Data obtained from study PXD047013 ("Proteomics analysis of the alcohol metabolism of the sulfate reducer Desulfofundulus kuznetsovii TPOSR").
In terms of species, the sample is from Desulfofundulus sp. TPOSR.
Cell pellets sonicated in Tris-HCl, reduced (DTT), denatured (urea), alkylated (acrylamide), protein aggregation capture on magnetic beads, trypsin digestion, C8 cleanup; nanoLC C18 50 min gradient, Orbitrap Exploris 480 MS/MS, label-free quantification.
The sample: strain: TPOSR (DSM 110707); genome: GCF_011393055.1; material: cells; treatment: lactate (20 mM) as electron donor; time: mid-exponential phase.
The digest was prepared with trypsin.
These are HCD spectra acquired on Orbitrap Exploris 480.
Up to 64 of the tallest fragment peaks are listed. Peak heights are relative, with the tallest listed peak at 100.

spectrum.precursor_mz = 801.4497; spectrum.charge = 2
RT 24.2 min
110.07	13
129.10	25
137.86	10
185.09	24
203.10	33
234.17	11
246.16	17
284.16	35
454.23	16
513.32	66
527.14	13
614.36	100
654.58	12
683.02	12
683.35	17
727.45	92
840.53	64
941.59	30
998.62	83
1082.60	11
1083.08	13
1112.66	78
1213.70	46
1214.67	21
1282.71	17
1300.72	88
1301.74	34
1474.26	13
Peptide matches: {"TTVSTNGTLITPAVAR": "99%"}
Theoretical neutral mass: 1600.8784 Da
Precursor error: +4.0 ppm
Matched intensity: 78%
Protein: Mycofactocin maturase MftC (SAMN02745219_03069, A0A1M6L758)
Measured neutral mass: 1600.885 Da
Residues whose order the peaks leave open: P12-V14, A15-R16
Fragment assignments: y2 246.16, y5 513.32, y6 614.36, y7 727.45, y8 840.53, y9 941.59, y10 998.62, y11 1112.66, y12 1213.70, y13 1300.72, b2 203.10, y13-H2O 1282.71, b2-H2O 185.09, b3-H2O 284.16